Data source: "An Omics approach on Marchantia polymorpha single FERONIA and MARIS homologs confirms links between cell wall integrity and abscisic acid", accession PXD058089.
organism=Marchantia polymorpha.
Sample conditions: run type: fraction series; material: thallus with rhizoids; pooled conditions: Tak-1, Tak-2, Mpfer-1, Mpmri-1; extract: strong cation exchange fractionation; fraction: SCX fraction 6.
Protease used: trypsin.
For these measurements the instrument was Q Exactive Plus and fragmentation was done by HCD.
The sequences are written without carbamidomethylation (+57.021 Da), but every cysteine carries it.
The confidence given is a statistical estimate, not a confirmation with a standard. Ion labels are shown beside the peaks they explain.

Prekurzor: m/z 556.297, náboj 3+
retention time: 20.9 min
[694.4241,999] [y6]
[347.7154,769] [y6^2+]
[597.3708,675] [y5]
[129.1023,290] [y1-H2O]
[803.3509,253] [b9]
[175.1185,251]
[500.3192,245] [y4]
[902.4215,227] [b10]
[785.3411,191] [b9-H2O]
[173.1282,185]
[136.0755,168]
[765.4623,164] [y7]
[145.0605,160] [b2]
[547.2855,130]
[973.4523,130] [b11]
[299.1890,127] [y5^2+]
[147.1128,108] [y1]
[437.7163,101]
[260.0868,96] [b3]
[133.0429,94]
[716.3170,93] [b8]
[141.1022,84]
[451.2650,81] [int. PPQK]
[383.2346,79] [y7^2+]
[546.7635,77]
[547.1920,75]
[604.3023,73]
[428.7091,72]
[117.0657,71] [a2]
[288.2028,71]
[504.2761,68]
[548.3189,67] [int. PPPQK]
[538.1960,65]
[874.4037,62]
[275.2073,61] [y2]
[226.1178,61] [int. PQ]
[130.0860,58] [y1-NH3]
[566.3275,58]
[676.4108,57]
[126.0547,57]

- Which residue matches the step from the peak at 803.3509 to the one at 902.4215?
  For a gap of 99.0706, the match is valine (V), with residue mass 99.0684.

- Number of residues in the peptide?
  17 residues in total.

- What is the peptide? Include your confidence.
  SGDN[Deamidated]GKGVSVAPPPQKK (0.90)